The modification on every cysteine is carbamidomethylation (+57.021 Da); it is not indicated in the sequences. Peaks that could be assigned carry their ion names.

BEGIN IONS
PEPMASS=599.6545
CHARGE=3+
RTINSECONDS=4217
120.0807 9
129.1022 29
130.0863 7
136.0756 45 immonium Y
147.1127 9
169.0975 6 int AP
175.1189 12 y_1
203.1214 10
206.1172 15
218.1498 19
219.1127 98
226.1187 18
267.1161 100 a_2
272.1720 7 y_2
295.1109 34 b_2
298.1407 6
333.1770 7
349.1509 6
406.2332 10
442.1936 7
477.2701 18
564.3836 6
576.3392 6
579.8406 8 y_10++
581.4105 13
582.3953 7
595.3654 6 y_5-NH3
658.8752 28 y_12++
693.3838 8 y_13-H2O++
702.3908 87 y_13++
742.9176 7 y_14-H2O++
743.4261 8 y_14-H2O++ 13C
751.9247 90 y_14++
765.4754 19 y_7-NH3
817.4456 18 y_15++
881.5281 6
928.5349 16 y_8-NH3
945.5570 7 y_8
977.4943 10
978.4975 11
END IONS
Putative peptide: YMVSGTNVYGILRAPR
Reliability: firm, 99%
Close rivals: -
Mods: none; Molecular formula: C80H129N23O22S; Calculated mass: 1795.9403 Da; Precursor error: +0.7 ppm; Intensity explained: 61%; From protein: GPI-anchor transamidase component GPAA1 (GPAA1, O43292); Location: 122-137

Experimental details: The sample material stems from Homo sapiens. Sample conditions: clinical group: histologically normal; time: adult; material: gallbladder; extract: basic reversed-phase peptide fractionation; method: basic reversed-phase fractionation, LTQ Orbitrap Elite; fraction: 03. The peptides result from digestion with trypsin. Fragmentation was done with HCD.